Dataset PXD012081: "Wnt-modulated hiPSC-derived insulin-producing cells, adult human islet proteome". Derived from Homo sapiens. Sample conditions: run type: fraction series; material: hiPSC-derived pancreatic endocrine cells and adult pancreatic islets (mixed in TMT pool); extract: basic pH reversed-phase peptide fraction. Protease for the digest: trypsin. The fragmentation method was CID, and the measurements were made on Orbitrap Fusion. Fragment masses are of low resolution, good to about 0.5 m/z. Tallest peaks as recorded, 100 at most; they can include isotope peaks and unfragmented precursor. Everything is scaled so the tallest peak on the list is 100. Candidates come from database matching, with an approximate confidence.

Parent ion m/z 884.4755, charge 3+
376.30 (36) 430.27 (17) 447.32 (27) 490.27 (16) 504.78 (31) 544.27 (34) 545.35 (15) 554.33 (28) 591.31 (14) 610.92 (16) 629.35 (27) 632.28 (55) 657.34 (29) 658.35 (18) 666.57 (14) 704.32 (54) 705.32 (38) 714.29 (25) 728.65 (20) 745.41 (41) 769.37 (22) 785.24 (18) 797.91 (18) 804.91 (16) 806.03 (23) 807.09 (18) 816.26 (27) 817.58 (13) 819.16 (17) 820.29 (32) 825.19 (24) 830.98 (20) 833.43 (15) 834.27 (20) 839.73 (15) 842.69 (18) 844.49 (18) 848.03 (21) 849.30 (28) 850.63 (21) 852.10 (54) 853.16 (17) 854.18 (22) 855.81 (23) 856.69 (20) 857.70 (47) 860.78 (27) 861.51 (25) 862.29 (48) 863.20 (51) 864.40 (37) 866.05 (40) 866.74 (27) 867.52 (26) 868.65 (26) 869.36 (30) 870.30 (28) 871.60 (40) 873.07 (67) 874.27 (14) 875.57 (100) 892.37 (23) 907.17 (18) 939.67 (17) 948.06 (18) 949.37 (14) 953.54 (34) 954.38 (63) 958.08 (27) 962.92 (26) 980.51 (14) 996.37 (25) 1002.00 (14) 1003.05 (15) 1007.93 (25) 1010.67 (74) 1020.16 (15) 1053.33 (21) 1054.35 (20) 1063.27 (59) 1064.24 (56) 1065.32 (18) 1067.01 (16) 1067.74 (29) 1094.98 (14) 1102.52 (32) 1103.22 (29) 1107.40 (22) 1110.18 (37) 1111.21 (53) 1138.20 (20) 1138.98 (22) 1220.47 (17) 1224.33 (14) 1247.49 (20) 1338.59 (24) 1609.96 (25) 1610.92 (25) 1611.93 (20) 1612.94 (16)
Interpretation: (+229.16)-LGEHNIDVLEGNE(-18.01)QFINAAK(+229.16) (0.60); (+229.16)-LGEHNIDVLE(-18.01)GNEQFINAAK(+229.16) (0.25)
The fragments leave the site open.
Protein: Trypsin (P00761) | Species: Sus scrofa | Measured neutral mass: 2650.405 Da
Explained peaks under the best match:
376.30: y1+
430.27: y2-NH3+
447.32: y2+ or b6++
504.78: b7++
554.33: b8++
610.92: b9++
632.28: y4+
704.32: b11++
745.41: y5+
816.26: b13++
892.37: y6+
954.38: b15++
1010.67: b16++
1067.74: b17++
1103.22: b18++
1107.40: b8+
1220.47: b9+